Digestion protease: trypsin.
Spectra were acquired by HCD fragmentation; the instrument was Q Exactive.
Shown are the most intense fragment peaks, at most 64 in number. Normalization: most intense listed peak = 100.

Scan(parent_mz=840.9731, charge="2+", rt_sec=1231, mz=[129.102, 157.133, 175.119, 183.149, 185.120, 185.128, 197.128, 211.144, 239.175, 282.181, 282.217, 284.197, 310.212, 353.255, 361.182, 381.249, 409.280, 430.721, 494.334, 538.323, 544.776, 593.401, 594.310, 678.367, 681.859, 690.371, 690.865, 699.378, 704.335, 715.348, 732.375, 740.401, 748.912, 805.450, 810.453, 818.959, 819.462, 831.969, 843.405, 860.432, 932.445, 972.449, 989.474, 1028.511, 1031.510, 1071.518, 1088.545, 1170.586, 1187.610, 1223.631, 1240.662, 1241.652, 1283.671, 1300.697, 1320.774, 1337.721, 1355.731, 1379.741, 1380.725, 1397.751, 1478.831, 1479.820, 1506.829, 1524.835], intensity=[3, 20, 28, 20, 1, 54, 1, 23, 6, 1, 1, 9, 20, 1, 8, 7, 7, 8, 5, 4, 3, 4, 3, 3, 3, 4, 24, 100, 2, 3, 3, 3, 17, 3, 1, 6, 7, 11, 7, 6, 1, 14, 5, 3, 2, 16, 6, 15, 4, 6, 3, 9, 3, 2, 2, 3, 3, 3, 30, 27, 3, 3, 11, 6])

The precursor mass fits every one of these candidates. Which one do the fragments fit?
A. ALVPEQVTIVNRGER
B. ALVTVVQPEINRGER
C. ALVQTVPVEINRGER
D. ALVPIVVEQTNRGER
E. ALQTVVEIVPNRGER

Option D, ALVPIVVEQTNRGER. The number of matched b and y ions is 12 for A, 10 for B, 10 for C, 22 for D and 7 for E.

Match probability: 0.99
Ion assignments: 157.133 is a(2), 175.119 is y(1), 183.149 is int(PI-CO), 185.128 is b(2), 197.128 is int(VP), 211.144 is int(PI), 284.197 is b(3), 310.212 is int(LVP), 353.255 is a(4), 361.182 is y(3), 381.249 is b(4), 409.280 is int(VPIV), 430.721 is y(7)^2, 494.334 is b(5), 538.323 is int(PIVVE), 544.776 is y(9)^2, 593.401 is b(6), 594.310 is y(10)^2, 690.371 is y(12)-H2O^2, 690.865 is y(12)-NH3^2, 699.378 is y(12)^2, 715.348 is y(6)-NH3, 732.375 is y(6), 740.401 is y(13)-NH3^2, 748.912 is y(13)^2, 805.450 is y(14)^2, 831.969 is parent-H2O^2, 843.405 is y(7)-NH3, 860.432 is y(7), 972.449 is y(8)-NH3, 989.474 is y(8), 1071.518 is y(9)-NH3, 1088.545 is y(9), 1170.586 is y(10)-NH3, 1187.610 is y(10), 1283.671 is y(11)-NH3, 1300.697 is y(11), 1320.774 is b(12), 1379.741 is y(12)-H2O, 1380.725 is y(12)-NH3, 1397.751 is y(12), 1478.831 is a(14), 1506.829 is b(14)